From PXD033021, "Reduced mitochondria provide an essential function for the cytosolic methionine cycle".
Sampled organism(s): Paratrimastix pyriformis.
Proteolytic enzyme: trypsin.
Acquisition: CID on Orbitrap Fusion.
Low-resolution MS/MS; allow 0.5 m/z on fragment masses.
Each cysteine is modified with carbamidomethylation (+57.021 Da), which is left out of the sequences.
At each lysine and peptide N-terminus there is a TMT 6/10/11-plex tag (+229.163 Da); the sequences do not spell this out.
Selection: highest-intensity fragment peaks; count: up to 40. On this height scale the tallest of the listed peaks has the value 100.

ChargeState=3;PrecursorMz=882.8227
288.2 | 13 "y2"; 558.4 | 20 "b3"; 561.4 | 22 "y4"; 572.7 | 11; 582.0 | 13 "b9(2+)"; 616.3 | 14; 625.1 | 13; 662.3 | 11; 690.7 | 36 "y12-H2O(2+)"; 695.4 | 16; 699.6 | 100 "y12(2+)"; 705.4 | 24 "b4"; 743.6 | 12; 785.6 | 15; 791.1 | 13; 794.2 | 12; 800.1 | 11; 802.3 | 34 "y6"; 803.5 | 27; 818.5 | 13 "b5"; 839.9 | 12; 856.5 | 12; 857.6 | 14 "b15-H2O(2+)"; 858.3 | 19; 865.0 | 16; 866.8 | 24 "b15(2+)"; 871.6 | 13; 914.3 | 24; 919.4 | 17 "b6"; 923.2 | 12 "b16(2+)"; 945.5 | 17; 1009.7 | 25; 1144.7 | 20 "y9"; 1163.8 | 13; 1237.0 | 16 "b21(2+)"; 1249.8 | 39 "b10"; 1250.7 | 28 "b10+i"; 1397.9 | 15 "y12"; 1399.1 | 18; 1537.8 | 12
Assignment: NTIFLTN(deam)GASPGVQTILQCLIR [0.80] / none of these [0.20]